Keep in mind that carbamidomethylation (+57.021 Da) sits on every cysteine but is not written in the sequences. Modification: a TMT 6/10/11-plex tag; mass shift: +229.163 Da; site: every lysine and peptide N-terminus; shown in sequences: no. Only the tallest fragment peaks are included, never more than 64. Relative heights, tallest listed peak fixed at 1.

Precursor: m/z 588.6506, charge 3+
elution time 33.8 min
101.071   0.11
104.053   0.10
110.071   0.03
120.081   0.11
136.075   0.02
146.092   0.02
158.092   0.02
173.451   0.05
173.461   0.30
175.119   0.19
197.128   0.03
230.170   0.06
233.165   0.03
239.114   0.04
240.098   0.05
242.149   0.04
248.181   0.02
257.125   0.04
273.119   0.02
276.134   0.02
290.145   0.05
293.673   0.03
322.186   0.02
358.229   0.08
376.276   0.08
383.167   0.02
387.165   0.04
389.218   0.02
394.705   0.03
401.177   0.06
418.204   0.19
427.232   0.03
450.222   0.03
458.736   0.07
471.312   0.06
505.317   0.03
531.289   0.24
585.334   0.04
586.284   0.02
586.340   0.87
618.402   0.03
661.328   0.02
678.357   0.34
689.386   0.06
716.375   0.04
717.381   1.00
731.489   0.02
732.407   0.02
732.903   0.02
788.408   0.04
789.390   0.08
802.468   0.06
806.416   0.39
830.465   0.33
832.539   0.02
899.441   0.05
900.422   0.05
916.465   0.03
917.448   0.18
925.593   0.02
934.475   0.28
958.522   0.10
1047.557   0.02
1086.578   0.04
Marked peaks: Imm-Q 101.071, Imm-M 104.053, Imm-F 120.081, y1-NH3+ 158.092, y1+ 175.119, intact tag 230.170, IQ internal 242.149, QQ internal 257.125, y2-NH3+ 273.119, QF internal 276.134, y2+ 290.145, b1+ 358.229, QFI internal 389.218, y6-H2O++ 394.705, y3-NH3+ 401.177, y3+ 418.204, y7-H2O++ 458.736, b2+ 471.312, y4+ 531.289, b3+ 586.340, y5-NH3+ 661.328, y5+ 678.357, a4+ 689.386, b4+ 717.381, y6-H2O+ 788.408, y6-NH3+ 789.390, a5+ 802.468, y6+ 806.416, b5+ 830.465, y7-H2O+ 916.465, y7-NH3+ 917.448, y7+ 934.475, b6+ 958.522, y8+ 1047.557, b7+ 1086.578
Best candidate: QLDMIQQFIQDR [very strong]
Formula: C74[13C]4H127N20[15N]O23S
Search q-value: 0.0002
From protein: Coiled-coil domain-containing protein 42 (CCDC42, Q96M95)
Neutral mass: 1762.930 Da
Stretches of unproven order: none

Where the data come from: Organism of origin: Homo sapiens. Sample conditions: material: sperm from semen; clinical group: normal. Enzymatic digestion was performed using trypsin. How were the spectra acquired? On Orbitrap Fusion, using HCD.